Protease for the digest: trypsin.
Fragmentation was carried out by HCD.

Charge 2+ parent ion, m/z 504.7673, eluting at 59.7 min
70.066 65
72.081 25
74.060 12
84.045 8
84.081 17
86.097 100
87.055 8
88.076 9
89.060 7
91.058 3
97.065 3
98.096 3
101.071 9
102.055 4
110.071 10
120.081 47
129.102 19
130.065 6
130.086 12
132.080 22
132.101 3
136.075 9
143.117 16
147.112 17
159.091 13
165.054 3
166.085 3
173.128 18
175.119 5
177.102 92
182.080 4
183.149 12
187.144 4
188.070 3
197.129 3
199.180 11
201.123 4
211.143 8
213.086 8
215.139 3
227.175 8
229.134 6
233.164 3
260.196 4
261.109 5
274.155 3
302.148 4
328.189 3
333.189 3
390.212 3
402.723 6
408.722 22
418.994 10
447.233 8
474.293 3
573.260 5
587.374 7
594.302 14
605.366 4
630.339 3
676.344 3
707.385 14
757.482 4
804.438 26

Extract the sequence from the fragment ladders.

Precursor m/z = 504.7673, charge = 2+, neutral mass = 1007.520 Da.

The y series goes from the C-terminus, and its starting value is water plus a proton (19.018):
y1 147.112: +128.094 = K
y2 333.189: +186.077 = W
y3 390.212: +57.023 = G
y4 447.233: +57.021 = G
y5 594.302: +147.069 = F
y6 707.385: +113.083 = L/I
y7 804.438: +97.053 = P
Intact peptide (MH+) less the final y ion: 204.09 = F with the terminal +57.02

Reading from the N-terminal end, the b series starts at a proton (1.007):
b? 302.148: +301.141 = a stretch of undetermined residues
b? 676.344: +374.196 = a stretch of undetermined residues
Delta (MH+ - H2O - last b): 314.17 = a gap consistent with K + W

The sequence assigned to this spectrum is (cam)-FPLFGGWK, and its computed mass is 1007.523 Da. The masses do not tell L from I, so that choice is not read from the ladders.

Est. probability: 0.85
Identified fragments:
mz,ion
147.112,y(1)
333.189,y(2)
390.212,y(3)
447.233,y(4)
594.302,y(5)
707.385,y(6)
804.438,y(7)
402.723,y(7)++
302.148,b(2)
676.344,b(6)
129.102,y(1)-H2O
130.086,y(1)-NH3
177.102,a(1)
274.155,a(2)
183.149,internal PL-CO
211.143,internal PL
70.066,immonium P
84.081,immonium K-NH3
86.097,immonium L/I
120.081,immonium F
159.091,immonium W